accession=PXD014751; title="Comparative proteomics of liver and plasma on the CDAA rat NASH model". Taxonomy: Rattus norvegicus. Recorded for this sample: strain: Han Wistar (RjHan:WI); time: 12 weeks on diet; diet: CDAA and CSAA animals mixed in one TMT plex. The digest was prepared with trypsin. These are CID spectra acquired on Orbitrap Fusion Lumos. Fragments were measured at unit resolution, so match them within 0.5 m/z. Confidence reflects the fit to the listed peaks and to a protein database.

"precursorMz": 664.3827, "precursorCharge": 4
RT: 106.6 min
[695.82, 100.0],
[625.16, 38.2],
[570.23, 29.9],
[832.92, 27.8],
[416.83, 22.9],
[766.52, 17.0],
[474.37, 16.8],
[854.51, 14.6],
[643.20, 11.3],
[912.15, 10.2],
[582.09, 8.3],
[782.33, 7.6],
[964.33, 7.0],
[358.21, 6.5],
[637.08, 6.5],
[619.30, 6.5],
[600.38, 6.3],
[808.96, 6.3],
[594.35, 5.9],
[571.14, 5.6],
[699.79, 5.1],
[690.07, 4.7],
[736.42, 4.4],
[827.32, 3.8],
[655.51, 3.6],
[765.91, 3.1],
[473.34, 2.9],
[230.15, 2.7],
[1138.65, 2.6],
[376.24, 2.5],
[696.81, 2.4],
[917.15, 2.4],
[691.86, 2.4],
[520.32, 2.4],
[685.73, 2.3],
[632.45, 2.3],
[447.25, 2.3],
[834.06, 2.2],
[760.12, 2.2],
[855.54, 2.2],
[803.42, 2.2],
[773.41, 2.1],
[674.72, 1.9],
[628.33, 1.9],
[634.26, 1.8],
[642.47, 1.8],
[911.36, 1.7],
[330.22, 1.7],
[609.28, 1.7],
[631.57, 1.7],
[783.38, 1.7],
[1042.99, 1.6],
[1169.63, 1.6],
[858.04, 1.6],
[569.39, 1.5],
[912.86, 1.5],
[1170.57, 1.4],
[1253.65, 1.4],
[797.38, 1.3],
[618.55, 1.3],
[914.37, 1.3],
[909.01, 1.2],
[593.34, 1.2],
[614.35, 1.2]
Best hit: [TMT6plex]-QPDPDENK[TMT6plex]PLDDK[TMT6plex]VK[TMT6plex] (0.99)
Formula: C106[13C]16H200N24[15N]4O36; Theoretical neutral mass: 2653.5098 Da; Explained intensity: 70%; Measured neutral mass: 2653.502 Da
Peak labels: y1+ = 376.24 | y3+ = 832.92 | y3++ = 416.83 | y4++ = 474.37 | y7++ = 637.08 | y9+++ = 582.09 | y10+++ = 625.16 | y12+++ = 695.82 | y14+++ = 766.52 | b3+ = 570.23 | b5+ = 782.33 | b8++ = 691.86 | b11++ = 854.51 | b12++ = 912.15 | b3+ iso1 = 571.14 | b5+ iso1 = 783.38 | y3+ iso1 = 834.06